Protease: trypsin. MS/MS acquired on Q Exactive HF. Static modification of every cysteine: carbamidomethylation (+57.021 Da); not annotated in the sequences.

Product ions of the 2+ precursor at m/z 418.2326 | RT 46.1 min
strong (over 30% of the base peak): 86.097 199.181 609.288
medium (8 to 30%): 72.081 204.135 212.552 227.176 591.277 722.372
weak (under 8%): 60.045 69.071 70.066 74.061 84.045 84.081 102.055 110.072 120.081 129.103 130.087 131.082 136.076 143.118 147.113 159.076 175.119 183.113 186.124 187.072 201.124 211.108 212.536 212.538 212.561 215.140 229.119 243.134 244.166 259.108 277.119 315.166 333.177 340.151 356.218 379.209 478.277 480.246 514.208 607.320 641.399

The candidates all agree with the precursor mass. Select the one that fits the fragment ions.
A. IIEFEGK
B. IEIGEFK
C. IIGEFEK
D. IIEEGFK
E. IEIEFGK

A. b and y ions matched to peaks: 8 for A, 5 for B, 4 for C, 6 for D and 6 for E.

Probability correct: 99%
Peak labels: 86.097: L/I immonium | 199.181: a2 | 609.288: y5 | 227.176: b2 | 204.135: y2 | 722.372: y6 | 591.277: y5-H2O | 480.246: y4 | 129.103: y1-H2O | 102.055: E immonium | 333.177: y3 | 147.113: y1 | 315.166: y3-H2O | 243.134: internal IE | 186.124: y2-H2O | 84.081: K-NH3 immonium | 120.081: F immonium | 259.108: internal EF-H2O | 159.076: internal EG-CO | 84.045: E-H2O immonium | 130.087: y1-NH3 | 277.119: internal EF | 356.218: b3 | 215.140: internal IE-CO | 187.072: internal EG